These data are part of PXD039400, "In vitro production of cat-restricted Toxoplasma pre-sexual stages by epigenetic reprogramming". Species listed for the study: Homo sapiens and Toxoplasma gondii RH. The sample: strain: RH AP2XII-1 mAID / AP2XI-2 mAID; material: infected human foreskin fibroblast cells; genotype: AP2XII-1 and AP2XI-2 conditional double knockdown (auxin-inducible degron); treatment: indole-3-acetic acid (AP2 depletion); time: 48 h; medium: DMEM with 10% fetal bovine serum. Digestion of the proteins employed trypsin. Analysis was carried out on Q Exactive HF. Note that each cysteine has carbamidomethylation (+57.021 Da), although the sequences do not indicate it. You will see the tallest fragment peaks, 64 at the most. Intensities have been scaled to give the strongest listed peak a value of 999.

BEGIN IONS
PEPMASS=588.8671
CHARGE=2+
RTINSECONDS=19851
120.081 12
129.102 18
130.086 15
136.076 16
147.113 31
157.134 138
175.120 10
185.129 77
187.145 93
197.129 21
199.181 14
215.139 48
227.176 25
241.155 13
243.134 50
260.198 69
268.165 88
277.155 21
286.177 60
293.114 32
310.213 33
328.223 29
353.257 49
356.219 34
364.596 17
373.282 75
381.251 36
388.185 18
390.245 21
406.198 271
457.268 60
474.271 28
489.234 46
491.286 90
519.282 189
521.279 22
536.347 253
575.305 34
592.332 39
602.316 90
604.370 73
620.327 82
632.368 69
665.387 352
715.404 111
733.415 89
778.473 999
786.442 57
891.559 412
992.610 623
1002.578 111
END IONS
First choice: ALTLLEYLLK, 0.99
Mass error: +2.6 ppm; Explained intensity: 81%; Backbone bonds with an ion: 8 of 9; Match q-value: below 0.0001; Species: Toxoplasma gondii; Measured neutral mass: 1175.720 Da; Order not fixed by the main ion series: A1-L2
What each peak is: 778.47 (y6+); 992.61 (y8+); 891.56 (y7+); 665.39 (y5+); 406.20 (LEY internal); 536.35 (y4+); 519.28 (LLEY internal); 157.13 (a2+); 187.15 (LT-CO internal); 268.17 (b3-H2O+); 185.13 (b2+); 373.28 (y3+); 260.20 (y2+); 457.27 (TLLE internal); 286.18 (b3+); 786.44 (b7-H2O+); 243.13 (LE internal); 215.14 (LT internal); 381.25 (b4-H2O+); 356.22 (LLE internal); 310.21 (LTL-H2O internal); 293.11 (EY internal); 147.11 (y1+); 328.22 (LTL internal); 227.18 (LL internal); 277.16 (YL internal); 197.13 (LT-H2O internal); 388.19 (LEY-H2O internal); 129.10 (y1-H2O+); 136.08 (immonium Y); 130.09 (y1-NH3+); 199.18 (LL-CO internal)